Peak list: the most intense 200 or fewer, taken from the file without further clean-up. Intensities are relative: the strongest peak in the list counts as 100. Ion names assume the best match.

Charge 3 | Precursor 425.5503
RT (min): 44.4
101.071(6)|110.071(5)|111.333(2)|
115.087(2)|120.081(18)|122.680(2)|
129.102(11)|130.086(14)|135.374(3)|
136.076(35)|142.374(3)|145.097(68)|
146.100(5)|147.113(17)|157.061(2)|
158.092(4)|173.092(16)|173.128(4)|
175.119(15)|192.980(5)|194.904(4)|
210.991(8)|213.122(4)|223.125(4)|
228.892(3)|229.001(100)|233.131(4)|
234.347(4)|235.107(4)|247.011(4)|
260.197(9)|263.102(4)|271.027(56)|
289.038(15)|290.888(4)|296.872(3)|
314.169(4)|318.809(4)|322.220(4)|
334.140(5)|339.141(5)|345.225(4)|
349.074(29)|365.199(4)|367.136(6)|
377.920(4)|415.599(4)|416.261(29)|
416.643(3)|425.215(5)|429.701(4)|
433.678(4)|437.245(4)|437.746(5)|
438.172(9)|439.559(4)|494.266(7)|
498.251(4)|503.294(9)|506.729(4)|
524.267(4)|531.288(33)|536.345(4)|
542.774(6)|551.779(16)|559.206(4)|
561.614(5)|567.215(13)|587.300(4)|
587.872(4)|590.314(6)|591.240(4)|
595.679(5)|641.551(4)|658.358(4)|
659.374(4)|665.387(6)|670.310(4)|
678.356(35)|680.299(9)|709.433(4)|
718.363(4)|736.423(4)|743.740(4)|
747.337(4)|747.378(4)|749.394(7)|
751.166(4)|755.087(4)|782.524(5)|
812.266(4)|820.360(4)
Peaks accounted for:
y1 +K: 147.113
y2 +L: 260.197
y4 +IY: 536.345
y5 +E: 665.387
y6 +A: 736.423
y7^2 +H: 437.245
y9^2 +GG: 494.266
y10^2 +D: 551.779
y11^2 +A: 587.300
b2 +TA: 173.092
y1-18: 129.102
y1-17: 130.086
y10-18^2: 542.774
a2: 145.097
AEI internal: 314.169
DGGH internal: 367.136
Imm-H: 110.071
Imm-Y: 136.076
a2 iso1: 146.100
Best candidate: TADGGHAEIYLK [99%]
Molecular formula: C56H87N15O19
Cleavages seen: 9 of 11
Order not shown by the fragments: I9-Y10

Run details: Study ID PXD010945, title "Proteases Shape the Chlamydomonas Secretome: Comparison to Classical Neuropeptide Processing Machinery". organism=Chlamydomonas reinhardtii. The proteins had been digested by trypsin. Measured on Orbitrap Fusion.